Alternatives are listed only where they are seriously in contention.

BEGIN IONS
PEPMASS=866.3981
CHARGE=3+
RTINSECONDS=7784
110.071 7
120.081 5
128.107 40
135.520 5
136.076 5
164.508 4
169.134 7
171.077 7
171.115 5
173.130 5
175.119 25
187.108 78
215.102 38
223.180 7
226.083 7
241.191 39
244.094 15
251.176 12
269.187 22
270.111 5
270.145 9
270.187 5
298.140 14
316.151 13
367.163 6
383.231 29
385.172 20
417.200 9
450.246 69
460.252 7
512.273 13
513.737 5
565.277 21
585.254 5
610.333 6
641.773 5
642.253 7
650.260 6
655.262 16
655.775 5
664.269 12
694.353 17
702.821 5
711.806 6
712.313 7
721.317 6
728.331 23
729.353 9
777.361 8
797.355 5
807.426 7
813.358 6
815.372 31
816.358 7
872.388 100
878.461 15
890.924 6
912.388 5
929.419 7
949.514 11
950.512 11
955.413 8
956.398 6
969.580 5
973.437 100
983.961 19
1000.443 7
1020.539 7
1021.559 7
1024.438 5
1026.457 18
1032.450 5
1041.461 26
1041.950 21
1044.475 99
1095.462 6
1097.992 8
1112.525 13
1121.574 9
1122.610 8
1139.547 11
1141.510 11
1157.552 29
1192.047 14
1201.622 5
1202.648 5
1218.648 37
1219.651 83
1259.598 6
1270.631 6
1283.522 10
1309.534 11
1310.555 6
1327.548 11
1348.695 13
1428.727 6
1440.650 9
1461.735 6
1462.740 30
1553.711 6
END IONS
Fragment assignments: 175.12 = y(1) +R; 450.25 = y(4) +GFA; 565.28 = y(5) +D; 728.33 = y(6) +Y; 815.37 = y(7) +S; 872.39 = y(8) +G; 973.44 = y(9) +T; 1044.48 = y(10) +A; 1157.55 = y(11) +L; 1270.63 = y(12) +L; 1428.73 = y(14) +GT; 890.92 = y(17)^2+ +NSE[Cation:Na]; 983.96 = y(18)^2+ +W; 1041.46 = y(19)^2+ +D; 1097.99 = y(20)^2+ +L; 1141.51 = y(21)^2+ +S; 1192.05 = y(22)^2+ +T; 215.10 = b(2) +DV; 316.15 = b(3) +T; 1327.55 = b(12); 1440.65 = b(13) +L; 1553.71 = b(14) +L; 797.36 = y(7)-18; 955.41 = y(9)-18; 956.40 = y(9)-17; 1026.46 = y(10)-18; 513.74 = y(10)-18^2+; 1139.55 = y(11)-18; 1032.45 = y(19)-18^2+; 298.14 = b(3)-18; 385.17 = b(4)-18; 1000.44 = b(9)-18; 1309.53 = b(12)-18; 187.11 = a(2); 417.20 = TSLD internal; 120.08 = imm(F); 136.08 = imm(Y)
Proposed sequence: DVTSLDWNSEGTLLATGSYDGFAR and a sodium ion in place of a proton (+21.982 Da), position not fixed by the fragments
Match probability: 90%
Next best: none
Protein's organism: Mus musculus

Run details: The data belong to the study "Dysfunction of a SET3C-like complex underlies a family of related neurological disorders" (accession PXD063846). Organism: Mus musculus. Sample details: strain: Flp-In T-REx 293; material: cells; genotype: TBLR1 knockout; treatment: bait: wild-type TBLR1-mCherry. enzyme=trypsin. Fragmentation method: HCD.